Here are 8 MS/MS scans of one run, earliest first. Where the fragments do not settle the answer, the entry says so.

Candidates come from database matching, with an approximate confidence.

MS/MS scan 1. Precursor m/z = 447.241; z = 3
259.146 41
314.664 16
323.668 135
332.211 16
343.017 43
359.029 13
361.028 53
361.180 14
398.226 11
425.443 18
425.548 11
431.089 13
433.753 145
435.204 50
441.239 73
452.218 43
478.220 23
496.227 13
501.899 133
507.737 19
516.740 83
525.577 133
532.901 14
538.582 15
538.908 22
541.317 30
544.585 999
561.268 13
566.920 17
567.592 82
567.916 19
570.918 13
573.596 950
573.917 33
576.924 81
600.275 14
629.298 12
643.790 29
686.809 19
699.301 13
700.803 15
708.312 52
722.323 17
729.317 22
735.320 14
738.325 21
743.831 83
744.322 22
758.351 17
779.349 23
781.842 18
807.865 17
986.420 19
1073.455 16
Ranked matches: {"EESKPAAAARPGR": "toss-up"}
Peak identities:
ion	m/z
y9 2+	433.753
precursor-H2O 3+	441.239
y11 2+	541.317

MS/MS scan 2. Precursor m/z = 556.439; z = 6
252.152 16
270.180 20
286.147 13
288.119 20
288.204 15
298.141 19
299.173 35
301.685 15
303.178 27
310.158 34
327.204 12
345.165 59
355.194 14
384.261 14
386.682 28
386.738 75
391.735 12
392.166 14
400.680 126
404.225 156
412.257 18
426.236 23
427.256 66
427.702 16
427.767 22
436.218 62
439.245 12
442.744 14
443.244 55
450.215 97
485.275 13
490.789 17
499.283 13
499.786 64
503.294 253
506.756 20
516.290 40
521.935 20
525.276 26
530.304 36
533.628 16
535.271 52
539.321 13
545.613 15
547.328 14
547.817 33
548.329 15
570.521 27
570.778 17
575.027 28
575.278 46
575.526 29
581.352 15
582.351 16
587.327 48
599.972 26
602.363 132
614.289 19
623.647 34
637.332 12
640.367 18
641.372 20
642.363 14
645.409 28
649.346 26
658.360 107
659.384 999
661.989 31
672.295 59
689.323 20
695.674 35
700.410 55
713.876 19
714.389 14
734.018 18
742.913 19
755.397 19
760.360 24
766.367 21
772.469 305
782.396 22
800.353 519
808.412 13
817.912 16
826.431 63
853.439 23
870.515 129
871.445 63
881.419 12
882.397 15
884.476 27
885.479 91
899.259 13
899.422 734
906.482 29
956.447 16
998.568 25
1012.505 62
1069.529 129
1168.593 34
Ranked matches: {"ADTLKPEAPNPDTDAYAHESELDAHLQTKR": "very likely"}
PTMs: none; Theoretical neutral mass: 3332.5909 Da; Matched intensity: 11%; Backbone bonds with an ion: 17 of 29
Peak identities:
ion	m/z
b3	288.119
y6 2+	391.735
y10 3+	404.225
y7 2+	427.256
y13 3+	521.935
y14 3+	545.613
y15 3+	599.972
y16 3+	623.647
y5	645.409
y11 2+	649.346
y17 3+	661.989
y18 3+	695.674
y12 2+	713.876
y19 3+	734.018
b7	755.397
b15-NH3 2+	760.360
y20 3+	766.367
y13 2+	782.396
b8-H2O	808.412
y14 2+	817.912
b8	826.431
Probably co-isolated: LQGLLAGQGVR, charge 2, m/z 556.33; its peaks: b3 299.173, b4 412.257, y5 516.290, y6 587.327, y7 700.410, y9 870.515

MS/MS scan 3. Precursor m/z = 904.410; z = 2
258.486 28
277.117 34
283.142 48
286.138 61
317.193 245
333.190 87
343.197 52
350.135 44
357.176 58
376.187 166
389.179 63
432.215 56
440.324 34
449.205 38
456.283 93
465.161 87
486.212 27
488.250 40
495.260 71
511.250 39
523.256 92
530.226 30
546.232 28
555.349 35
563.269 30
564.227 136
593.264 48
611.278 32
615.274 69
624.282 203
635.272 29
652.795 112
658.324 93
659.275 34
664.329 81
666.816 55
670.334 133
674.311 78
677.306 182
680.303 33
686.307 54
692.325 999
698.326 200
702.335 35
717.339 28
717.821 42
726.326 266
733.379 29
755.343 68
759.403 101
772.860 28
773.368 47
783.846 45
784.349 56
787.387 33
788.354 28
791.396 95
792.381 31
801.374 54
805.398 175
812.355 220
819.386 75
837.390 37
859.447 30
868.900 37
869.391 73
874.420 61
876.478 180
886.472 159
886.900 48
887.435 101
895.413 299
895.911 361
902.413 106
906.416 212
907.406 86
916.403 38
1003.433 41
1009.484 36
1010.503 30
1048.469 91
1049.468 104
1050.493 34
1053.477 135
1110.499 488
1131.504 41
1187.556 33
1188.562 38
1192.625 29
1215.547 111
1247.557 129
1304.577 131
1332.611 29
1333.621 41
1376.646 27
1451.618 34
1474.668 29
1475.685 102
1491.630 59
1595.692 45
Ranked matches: {"ALGDFGHGFTQGGMDAAR": "near certain"}
PTMs: none; Theoretical neutral mass: 1806.8108 Da; Matched intensity: 45%; Backbone bonds with an ion: 13 of 17
Peak identities:
ion	m/z
internal-LGD	286.138
y3	317.193
b4	357.176
y4	432.215
y5-NH3	546.232
y5	563.269
y12-H2O 2+	615.274
y12 2+	624.282
y13 2+	652.795
a7	670.334
y7	677.306
b7	698.326
y14-NH3 2+	717.821
y14 2+	726.326
b8	755.343
y15 2+	783.846
y15 2+ 13C	784.349
y16 2+	812.355
y17 2+	868.900
a9	874.420
precursor-H2O 2+	895.413
precursor-NH3 2+	895.911
b9	902.413
y9	906.416
y10	1053.477
y11	1110.499
b11	1131.504
y12	1247.557
y13	1304.577
b15	1491.630

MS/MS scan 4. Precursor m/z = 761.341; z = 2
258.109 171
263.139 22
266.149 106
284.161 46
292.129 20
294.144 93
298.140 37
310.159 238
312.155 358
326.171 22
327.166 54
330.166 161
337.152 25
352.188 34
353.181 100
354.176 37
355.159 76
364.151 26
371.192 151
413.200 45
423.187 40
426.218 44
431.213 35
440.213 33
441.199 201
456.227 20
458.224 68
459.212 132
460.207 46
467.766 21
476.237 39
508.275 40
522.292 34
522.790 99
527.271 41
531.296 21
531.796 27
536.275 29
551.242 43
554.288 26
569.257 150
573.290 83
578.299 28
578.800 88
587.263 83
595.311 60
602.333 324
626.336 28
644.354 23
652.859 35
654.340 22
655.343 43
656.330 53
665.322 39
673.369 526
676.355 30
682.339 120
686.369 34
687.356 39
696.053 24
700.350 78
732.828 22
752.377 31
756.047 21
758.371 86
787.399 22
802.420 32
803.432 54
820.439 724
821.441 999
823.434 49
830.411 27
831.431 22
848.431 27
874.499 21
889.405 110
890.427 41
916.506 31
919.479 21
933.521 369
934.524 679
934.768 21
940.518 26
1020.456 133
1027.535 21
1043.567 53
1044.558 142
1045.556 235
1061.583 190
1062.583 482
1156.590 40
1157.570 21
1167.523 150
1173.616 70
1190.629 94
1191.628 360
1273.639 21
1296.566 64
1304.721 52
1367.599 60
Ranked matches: {"GPAEFMMYSFDVK": "very likely"}
PTMs: none; Theoretical neutral mass: 1520.6680 Da; Matched intensity: 8%; Backbone bonds with an ion: 9 of 12
Peak identities:
ion	m/z
a4	327.166
b4-H2O	337.152
b4	355.159
y4	508.275
y5	595.311
y12 2+	732.828
y6	758.371
y7	889.405
y8	1020.456
y9	1167.523
y10	1296.566
y11	1367.599

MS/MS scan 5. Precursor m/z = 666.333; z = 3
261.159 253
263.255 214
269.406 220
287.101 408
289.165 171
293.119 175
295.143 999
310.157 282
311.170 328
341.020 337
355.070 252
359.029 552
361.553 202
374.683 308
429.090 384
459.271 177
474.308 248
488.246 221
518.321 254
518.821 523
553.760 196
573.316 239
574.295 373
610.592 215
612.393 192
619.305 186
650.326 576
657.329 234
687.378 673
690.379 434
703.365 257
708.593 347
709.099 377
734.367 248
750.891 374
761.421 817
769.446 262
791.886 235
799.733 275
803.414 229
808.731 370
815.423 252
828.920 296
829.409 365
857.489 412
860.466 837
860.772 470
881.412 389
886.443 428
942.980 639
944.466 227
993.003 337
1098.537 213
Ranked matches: {"M(ox)LVTAYADMQAVIDAVNR": "likely", "MLVTAYADM(ox)QAVIDAVNR": "long shot"}
Too few site-determining ions to place the modification firmly.
Peak identities under the best match:
ion	m/z
y2	289.165
y4	459.271
y5	574.295
y6	687.378
y8	857.489
b8	881.412

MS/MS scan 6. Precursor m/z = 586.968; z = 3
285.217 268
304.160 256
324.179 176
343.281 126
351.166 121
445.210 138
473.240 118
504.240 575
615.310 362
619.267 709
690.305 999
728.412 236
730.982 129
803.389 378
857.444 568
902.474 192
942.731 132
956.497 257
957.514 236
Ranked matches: {"APAFEVIEVLADAEER": "near certain"}
PTMs: none; Theoretical neutral mass: 1757.8836 Da; Matched intensity: 78%; Backbone bonds with an ion: 8 of 15
Peak identities:
ion	m/z
y2	304.160
internal-PAFE	445.210
y4	504.240
b6	615.310
y5	619.267
y6	690.305
b7	728.412
y7	803.389
b8	857.444
y8	902.474
b9	956.497

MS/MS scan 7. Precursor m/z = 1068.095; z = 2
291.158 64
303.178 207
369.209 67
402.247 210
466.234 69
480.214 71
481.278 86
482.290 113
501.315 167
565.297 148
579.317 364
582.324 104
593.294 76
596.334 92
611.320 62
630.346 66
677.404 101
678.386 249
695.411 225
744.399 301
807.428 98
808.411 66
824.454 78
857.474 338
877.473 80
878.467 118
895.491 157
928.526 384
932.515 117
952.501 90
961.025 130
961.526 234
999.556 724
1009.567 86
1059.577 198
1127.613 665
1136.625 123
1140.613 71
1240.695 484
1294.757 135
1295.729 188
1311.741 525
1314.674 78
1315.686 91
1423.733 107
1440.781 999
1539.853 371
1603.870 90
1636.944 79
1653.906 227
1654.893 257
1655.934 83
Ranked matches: {"LTGPLNVEALQAALNEVVQR": "near certain"}
PTMs: none; Theoretical neutral mass: 2134.1746 Da; Matched intensity: 82%; Backbone bonds with an ion: 17 of 19
Peak identities:
ion	m/z
y2	303.178
b4	369.209
y3	402.247
b5	482.290
y4	501.315
b6-NH3	579.317
b6	596.334
y5	630.346
b7-H2O	677.404
b7-NH3	678.386
b7	695.411
y6	744.399
b8-NH3	807.428
b8	824.454
y7	857.474
b9-H2O	877.473
b9-NH3	878.467
b9	895.491
y8	928.526
y17 2+	932.515
y18-NH3 2+	952.501
y18 2+	961.025
y18 2+ 13C	961.526
y9	999.556
precursor-NH3 2+	1059.577
y10	1127.613
b11	1136.625
y11	1240.695
y12	1311.741
y13-NH3	1423.733
y13	1440.781
y14	1539.853
y15	1653.906

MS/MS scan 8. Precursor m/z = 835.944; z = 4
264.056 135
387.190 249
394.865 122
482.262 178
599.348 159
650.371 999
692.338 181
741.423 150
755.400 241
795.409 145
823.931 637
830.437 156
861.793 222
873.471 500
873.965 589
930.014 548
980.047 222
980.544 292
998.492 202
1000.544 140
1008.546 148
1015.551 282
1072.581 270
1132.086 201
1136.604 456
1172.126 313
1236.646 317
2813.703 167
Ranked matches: {"SLADLVAAQEAGADAVLVGESLLREPDPGHALR": "very likely"}
PTMs: none; Theoretical neutral mass: 3339.7423 Da; Matched intensity: 67%; Backbone bonds with an ion: 12 of 32
Peak identities:
ion	m/z
b4	387.190
b5-H2O	482.262
b6	599.348
y6	650.371
b8	741.423
y14 2+	795.409
y15 2+	823.931
y16 2+	873.471
y16 2+ 13C	873.965
y17 2+	930.014
y20 2+	1072.581
y22 2+	1136.604
y23 2+	1172.126
y24 2+	1236.646

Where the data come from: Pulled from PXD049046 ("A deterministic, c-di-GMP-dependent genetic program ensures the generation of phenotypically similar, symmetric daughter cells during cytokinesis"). Sample from Myxococcus xanthus. Experimental condition: material: cells; treatment: biotin 100 µM and cephalexin 35 µg/ml; time: 4 h; medium: 1% CTT liquid medium; extract: streptavidin enrichment of biotinylated proteins, on-bead tryptic digest. The protease used was trypsin. Fragmentation was carried out by HCD, with Orbitrap Exploris 480 as the instrument.